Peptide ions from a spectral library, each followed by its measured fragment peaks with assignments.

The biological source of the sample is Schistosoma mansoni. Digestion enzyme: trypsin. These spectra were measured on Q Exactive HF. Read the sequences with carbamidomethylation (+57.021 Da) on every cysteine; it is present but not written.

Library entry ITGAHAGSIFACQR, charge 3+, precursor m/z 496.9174
938.448, 1.00 (y8)
1009.486, 0.98 (y9)
681.312, 0.85 (y5)
534.244, 0.80 (y4)
120.081, 0.79 (F immonium)
110.071, 0.50 (H immonium)
761.441, 0.48
463.207, 0.37 (y3)
201.123, 0.36 (internal-SI)
677.336, 0.31 (b8-H2O)
147.112, 0.31
129.102, 0.29
729.354, 0.28
130.086, 0.27
695.344, 0.27 (b8)
175.118, 0.25 (y1)
765.461, 0.22
790.417, 0.20 (b9-H2O)
266.124, 0.19 (internal-GAH)
136.075, 0.18
199.180, 0.17
760.437, 0.16
209.103, 0.16 (internal-AH)
260.197, 0.15
881.431, 0.14 (y7)
367.173, 0.13 (internal-TGAH)
244.165, 0.13 (a3)
501.247, 0.13
187.144, 0.13 (a2)
283.237, 0.12
388.165, 0.12
339.177, 0.12
115.087, 0.12
373.281, 0.11
215.048, 0.11
275.080, 0.11
667.350, 0.11 (a8)
232.075, 0.10 (internal-AC)
248.114, 0.10
734.382, 0.10
708.440, 0.09
808.431, 0.09 (b9)
400.738, 0.09
303.177, 0.08 (y2)
842.433, 0.08
133.043, 0.08 (C(cam) immonium)
204.080, 0.07 (internal-AC-CO)
794.400, 0.07 (y6)
731.366, 0.07
181.108, 0.07 (internal-AH-CO)
229.117, 0.07
215.139, 0.06 (b2)
286.151, 0.06 (y2-NH3)
438.210, 0.06
716.373, 0.06
621.299, 0.05
646.393, 0.05
486.364, 0.05
619.353, 0.05
551.292, 0.05 (b6)
143.117, 0.05
474.328, 0.04
1005.499, 0.04
410.214, 0.04
Probability correct: 99%

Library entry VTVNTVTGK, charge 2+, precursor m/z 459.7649
86.097, 1.00
72.081, 0.74 (V immonium)
257.196, 0.58
143.118, 0.57
692.320, 0.55
84.081, 0.45 (K-NH3 immonium)
147.113, 0.43 (y1)
199.180, 0.35
130.086, 0.34 (y1-NH3)
173.128, 0.31 (a2)
610.318, 0.30
110.071, 0.25
74.061, 0.25 (T immonium)
70.066, 0.23
195.076, 0.20
305.180, 0.19 (y3)
213.086, 0.18
718.410, 0.17 (y7)
747.378, 0.16
175.119, 0.16
204.134, 0.13 (y2)
128.107, 0.13
101.071, 0.13
201.123, 0.12 (b2)
619.339, 0.12 (y6)
84.045, 0.11
463.250, 0.11
308.171, 0.11
285.135, 0.11
548.283, 0.09
102.055, 0.09
234.123, 0.09
462.231, 0.07
120.081, 0.07
819.454, 0.06 (y8)
437.203, 0.06
627.355, 0.06
200.139, 0.05
525.293, 0.05
166.061, 0.05
227.176, 0.05
246.181, 0.05
186.123, 0.05 (y2-H2O)
315.147, 0.05
591.275, 0.05
136.075, 0.05
155.117, 0.04
79.848, 0.04
303.362, 0.04
602.401, 0.04
598.358, 0.04
644.260, 0.04
324.118, 0.04
112.596, 0.04
147.067, 0.04
235.154, 0.04
359.266, 0.04
226.081, 0.03
257.139, 0.03
214.118, 0.03
159.076, 0.03
288.248, 0.03
72.063, 0.03
410.154, 0.03
Probability correct: 99%

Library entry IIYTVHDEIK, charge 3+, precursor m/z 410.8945
86.096, 1.00 (L/I immonium)
136.075, 0.36 (Y immonium)
199.180, 0.22 (a2)
641.323, 0.15 (y5)
841.438, 0.14 (y7)
129.102, 0.12 (y1-H2O)
147.112, 0.11 (y1)
110.071, 0.10 (H immonium)
740.391, 0.09 (y6)
120.081, 0.09
249.159, 0.08 (internal-IY-CO)
130.086, 0.07 (y1-NH3)
260.196, 0.07 (y2)
382.135, 0.07 (internal-HDE)
582.251, 0.07
745.312, 0.06
594.297, 0.05
244.165, 0.05
504.268, 0.05 (y4)
1004.501, 0.05 (y8)
495.221, 0.04 (internal-HDEI)
192.101, 0.04
234.144, 0.04
237.123, 0.04 (internal-YT-CO)
288.203, 0.04
175.119, 0.04
253.093, 0.04 (internal-HD)
127.086, 0.03
335.149, 0.03
227.175, 0.03 (b2)
434.219, 0.03
229.117, 0.03
177.102, 0.03
247.107, 0.03 (internal-YT-H2O)
721.366, 0.03
402.374, 0.02
364.124, 0.02 (internal-HDE-H2O)
593.295, 0.02
727.300, 0.02
535.286, 0.02
706.377, 0.02
365.185, 0.02
481.204, 0.02 (internal-VHDE)
371.228, 0.02 (y3-H2O)
185.164, 0.02
102.055, 0.02 (E immonium)
277.154, 0.02 (internal-IY)
301.130, 0.02
453.212, 0.01
173.128, 0.01 (internal-TV-CO)
201.123, 0.01 (internal-TV)
1115.614, 0.01
101.071, 0.01
352.160, 0.01 (internal-VHD)
606.267, 0.01
695.334, 0.01
389.239, 0.01 (y3)
578.184, 0.01
91.055, 0.01
265.117, 0.01 (internal-YT)
119.049, 0.01
226.154, 0.01
338.181, 0.01 (internal-TVH)
264.349, 0.01
Probability correct: 99%

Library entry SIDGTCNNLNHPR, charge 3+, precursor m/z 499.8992
173.128, 1.00 (a2)
272.171, 0.38 (y2)
523.272, 0.16 (y4)
110.071, 0.15 (H immonium)
175.119, 0.15 (y1)
257.196, 0.14
409.229, 0.11 (y3)
636.357, 0.09 (y5)
1024.477, 0.08 (y8)
1170.725, 0.07
750.405, 0.07 (y6)
751.398, 0.06
830.393, 0.06
1079.804, 0.05
275.079, 0.05 (internal-CN)
112.615, 0.05
228.097, 0.05
201.123, 0.04 (b2)
147.112, 0.04
510.801, 0.04
129.066, 0.04
128.128, 0.04
147.090, 0.04
546.288, 0.04
233.092, 0.03
409.107, 0.03
173.054, 0.03 (internal-DG)
255.145, 0.03 (y2-NH3)
200.138, 0.03
142.463, 0.03
128.107, 0.03
242.748, 0.03
170.587, 0.03
133.042, 0.03 (C(cam) immonium)
152.931, 0.03
112.087, 0.03 (R-NH3 immonium)
148.381, 0.03
Probability correct: 99%